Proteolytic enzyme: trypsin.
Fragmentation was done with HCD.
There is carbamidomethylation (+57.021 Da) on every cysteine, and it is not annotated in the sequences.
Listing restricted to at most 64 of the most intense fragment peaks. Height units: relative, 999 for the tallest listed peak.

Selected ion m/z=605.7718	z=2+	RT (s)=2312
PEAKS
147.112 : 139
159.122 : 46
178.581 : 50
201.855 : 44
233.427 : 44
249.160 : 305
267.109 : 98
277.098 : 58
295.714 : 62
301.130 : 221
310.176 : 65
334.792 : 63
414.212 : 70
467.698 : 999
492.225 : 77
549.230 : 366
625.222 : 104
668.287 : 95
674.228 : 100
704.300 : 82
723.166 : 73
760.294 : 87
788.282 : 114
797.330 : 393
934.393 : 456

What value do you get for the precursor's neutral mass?
Mass (neutral) 1209.529 Da, computed as (m/z − 1.00728) × 2.

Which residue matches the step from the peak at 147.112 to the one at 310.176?
Subtraction gives 163.064, which matches the residue mass of tyrosine (Y) (163.063).

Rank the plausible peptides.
{"IYHEDENYK": 0.99}

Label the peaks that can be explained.
147.112 [y1], 249.160 [a2], 267.109 [internal HE], 301.130 [internal YH], 310.176 [y2], 414.212 [b3], 467.698 [y7(2+)], 549.230 [y8(2+)], 668.287 [y5], 797.330 [y6], 934.393 [y7]

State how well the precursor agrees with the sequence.
The computed m/z is 605.7724; the error is therefore -1.0 ppm.

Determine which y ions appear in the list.
y1, y2, y5, y6, y7 and y8.

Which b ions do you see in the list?
b3.

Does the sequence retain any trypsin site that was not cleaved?
No.